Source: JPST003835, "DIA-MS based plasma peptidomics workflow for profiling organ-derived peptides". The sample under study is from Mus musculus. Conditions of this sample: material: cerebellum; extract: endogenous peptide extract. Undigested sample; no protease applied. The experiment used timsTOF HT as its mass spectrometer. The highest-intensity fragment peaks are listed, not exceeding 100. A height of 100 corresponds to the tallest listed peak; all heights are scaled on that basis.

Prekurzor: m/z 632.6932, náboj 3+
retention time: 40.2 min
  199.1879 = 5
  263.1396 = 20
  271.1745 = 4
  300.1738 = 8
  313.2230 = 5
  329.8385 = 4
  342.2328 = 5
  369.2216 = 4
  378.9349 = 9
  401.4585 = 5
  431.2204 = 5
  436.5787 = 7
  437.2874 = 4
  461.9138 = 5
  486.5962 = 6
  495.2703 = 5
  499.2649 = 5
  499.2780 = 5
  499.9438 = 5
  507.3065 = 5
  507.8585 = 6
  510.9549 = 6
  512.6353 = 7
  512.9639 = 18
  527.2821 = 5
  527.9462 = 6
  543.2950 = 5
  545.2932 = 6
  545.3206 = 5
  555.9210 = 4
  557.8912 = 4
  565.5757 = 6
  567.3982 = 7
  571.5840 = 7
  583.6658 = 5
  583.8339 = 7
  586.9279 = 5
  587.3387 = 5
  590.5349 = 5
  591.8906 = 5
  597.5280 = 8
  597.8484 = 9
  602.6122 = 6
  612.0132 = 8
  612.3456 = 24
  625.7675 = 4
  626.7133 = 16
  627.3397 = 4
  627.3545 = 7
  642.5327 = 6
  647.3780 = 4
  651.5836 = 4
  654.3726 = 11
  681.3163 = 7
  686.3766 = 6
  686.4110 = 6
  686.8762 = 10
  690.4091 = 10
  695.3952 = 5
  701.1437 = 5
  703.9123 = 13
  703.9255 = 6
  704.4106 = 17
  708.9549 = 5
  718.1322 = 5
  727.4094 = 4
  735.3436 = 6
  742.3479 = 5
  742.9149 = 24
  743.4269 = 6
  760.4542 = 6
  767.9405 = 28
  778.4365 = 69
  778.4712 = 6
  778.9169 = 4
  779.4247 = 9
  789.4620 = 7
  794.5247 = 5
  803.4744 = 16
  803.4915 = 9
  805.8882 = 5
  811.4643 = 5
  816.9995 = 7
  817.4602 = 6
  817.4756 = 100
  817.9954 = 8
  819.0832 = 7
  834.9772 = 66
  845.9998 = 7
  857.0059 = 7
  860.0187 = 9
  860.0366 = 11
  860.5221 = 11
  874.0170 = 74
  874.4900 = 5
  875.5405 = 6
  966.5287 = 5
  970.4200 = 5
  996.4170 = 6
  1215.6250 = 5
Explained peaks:
m/z 263.1396: y2
m/z 437.2874: b9-H2O^2
m/z 686.3766: y11^2
m/z 695.3952: b13-NH3^2
m/z 703.9123: b13^2
m/z 704.4106: b13^2+i
m/z 742.9149: y12^2
m/z 767.9405: b14^2
m/z 778.4365: y13^2
m/z 794.5247: b8
m/z 817.4756: b15^2
m/z 834.9772: y14^2
m/z 874.0170: b16^2
Proposed peptide: GGLIALRLPETREQVLM - secure, 99%
Modifications: none | Calculated monoisotopic mass: 1895.0663 Da | Precursor error: -4.5 ppm | Explained intensity: 43% | Backbone bonds with an ion: 9 of 16 | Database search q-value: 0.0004 | Precursor neutral mass: 1895.058 Da | Order not fixed by the main ion series: G1-L3, R7-L8, P9-E13